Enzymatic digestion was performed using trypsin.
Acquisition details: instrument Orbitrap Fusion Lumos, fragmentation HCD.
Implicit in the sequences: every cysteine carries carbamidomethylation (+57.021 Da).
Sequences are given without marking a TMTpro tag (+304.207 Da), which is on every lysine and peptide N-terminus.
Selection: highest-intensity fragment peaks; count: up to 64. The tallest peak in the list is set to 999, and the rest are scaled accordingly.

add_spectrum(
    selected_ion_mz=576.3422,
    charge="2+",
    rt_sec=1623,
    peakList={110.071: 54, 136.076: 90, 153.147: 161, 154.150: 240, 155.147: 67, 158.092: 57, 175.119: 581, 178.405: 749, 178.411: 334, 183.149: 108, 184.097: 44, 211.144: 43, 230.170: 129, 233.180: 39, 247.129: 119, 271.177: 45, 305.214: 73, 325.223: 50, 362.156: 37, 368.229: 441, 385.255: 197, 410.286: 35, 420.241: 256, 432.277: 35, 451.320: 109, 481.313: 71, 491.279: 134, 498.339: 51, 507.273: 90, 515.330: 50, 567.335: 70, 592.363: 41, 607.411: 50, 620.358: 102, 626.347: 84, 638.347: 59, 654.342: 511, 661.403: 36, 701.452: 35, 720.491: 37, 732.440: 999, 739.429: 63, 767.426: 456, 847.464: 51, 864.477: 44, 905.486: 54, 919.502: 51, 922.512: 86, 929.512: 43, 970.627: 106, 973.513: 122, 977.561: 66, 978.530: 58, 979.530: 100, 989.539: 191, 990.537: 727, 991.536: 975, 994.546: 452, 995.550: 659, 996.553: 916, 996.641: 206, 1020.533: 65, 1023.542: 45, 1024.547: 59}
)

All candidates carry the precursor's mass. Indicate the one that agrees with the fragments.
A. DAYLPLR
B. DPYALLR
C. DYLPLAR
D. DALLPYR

Choose A, DAYLPLR. The b and y ion matches total 11 for A, 5 for B, 4 for C and 6 for D.

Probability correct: 99%
Ion assignments:
136.076	immonium Y
158.092	y1-NH3
175.119	y1
271.177	y2-NH3
305.214	tag ion
368.229	y3-NH3
385.255	y3
420.241	b1
481.313	y4-NH3
491.279	b2
498.339	y4
567.335	precursor-H2O²⁺
626.347	a3
654.342	b3
661.403	y5
732.440	y6
739.429	a4
767.426	b4
864.477	b5
977.561	b6